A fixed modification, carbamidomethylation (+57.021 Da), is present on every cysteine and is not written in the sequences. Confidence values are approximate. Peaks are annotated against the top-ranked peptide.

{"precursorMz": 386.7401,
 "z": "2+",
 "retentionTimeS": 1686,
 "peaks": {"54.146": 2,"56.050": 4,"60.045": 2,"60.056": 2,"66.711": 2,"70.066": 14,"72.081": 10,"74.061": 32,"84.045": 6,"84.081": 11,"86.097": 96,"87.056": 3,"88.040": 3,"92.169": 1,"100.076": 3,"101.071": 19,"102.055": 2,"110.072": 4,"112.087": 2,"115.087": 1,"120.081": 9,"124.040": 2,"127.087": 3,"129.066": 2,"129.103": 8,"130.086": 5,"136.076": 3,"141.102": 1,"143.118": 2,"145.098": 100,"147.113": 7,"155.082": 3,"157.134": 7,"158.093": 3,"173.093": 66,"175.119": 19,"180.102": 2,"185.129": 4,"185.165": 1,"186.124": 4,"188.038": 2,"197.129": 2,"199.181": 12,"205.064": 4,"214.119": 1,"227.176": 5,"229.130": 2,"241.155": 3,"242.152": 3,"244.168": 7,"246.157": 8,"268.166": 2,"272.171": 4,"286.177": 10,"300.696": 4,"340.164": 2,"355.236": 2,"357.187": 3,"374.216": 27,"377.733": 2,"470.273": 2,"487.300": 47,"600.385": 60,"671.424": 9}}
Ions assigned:
- 175.12: y1 +R
- 246.16: y2 +A
- 374.22: y3 +Q
- 487.30: y4 +L
- 600.39: y5 +L
- 300.70: y5 2+
- 671.42: y6 +A
- 173.09: b2 +TA
- 286.18: b3 +L
- 158.09: y1-NH3
- 229.13: y2-NH3
- 357.19: y3-NH3
- 470.27: y4-NH3
- 155.08: b2-H2O
- 268.17: b3-H2O
- 74.06: a1
- 145.10: a2
- 377.73: precursor-H2O 2+
- 157.13: internal AL-CO
- 185.13: internal AL
- 199.18: internal LL-CO
- 227.18: internal LL
- 242.15: internal LQ
- 355.24: internal LLQ
- 84.05: immonium Q-NH3
- 86.10: immonium L/I
- 101.07: immonium Q
- 112.09: immonium R-NH3
Candidates:
* TALLQAR (highly likely, 90%)
Modified residues: none
Elemental formula: C33H61N11O10
Monoisotopic mass: 771.4603 Da
Mass error: +6.9 ppm
Explained intensity: 80%
Bonds covered: 6 of 6

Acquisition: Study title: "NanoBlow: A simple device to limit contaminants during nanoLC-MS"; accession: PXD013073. Organism of origin: Mus musculus. The proteins were cleaved with trypsin. Peptides were fragmented with HCD and the spectra were recorded on Q Exactive.